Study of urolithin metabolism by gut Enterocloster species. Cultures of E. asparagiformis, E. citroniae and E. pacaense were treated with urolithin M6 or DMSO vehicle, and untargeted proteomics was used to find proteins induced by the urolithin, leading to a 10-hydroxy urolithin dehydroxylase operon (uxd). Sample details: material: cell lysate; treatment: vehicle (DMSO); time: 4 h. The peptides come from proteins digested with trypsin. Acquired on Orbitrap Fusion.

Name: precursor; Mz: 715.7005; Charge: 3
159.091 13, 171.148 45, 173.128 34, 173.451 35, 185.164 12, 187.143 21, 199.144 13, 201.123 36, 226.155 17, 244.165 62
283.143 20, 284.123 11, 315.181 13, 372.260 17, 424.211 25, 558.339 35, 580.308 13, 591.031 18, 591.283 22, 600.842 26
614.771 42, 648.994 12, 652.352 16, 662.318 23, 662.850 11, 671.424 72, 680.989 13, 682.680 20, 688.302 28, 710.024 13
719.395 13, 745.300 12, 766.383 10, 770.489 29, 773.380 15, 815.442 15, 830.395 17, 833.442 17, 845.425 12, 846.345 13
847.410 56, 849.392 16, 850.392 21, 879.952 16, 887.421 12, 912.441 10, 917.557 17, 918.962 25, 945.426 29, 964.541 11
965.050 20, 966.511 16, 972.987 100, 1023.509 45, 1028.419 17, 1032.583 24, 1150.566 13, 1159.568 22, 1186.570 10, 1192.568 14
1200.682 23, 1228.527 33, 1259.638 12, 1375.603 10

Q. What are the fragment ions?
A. 244.17 [y2] | 372.26 [y3] | 558.34 [y4] | 671.42 [y5] | 770.49 [y6] | 917.56 [y7] | 1032.58 [y8] | 1200.68 [y10] | 600.84 [y10++] | 815.44 [y14++] | 879.95 [y15++] | 972.99 [y17++] | 648.99 [y17+++] | 1023.51 [y18++] | 682.68 [y18+++] | 201.12 [b2] | 830.40 [b8] | 945.43 [b9] | 1228.53 [b12] | 614.77 [b12++] | 1375.60 [b13] | 688.30 [b13++] | 887.42 [b16++] | 226.16 [y2-H2O] | 173.13 [a2] | 710.02 [p-NH3+++] | 284.12 [int. DPA] | 315.18 [int. WK] | 159.09 [imm(W)]

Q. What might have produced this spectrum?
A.
* VTGEEGKEDPADFVLWKPK, probability 99%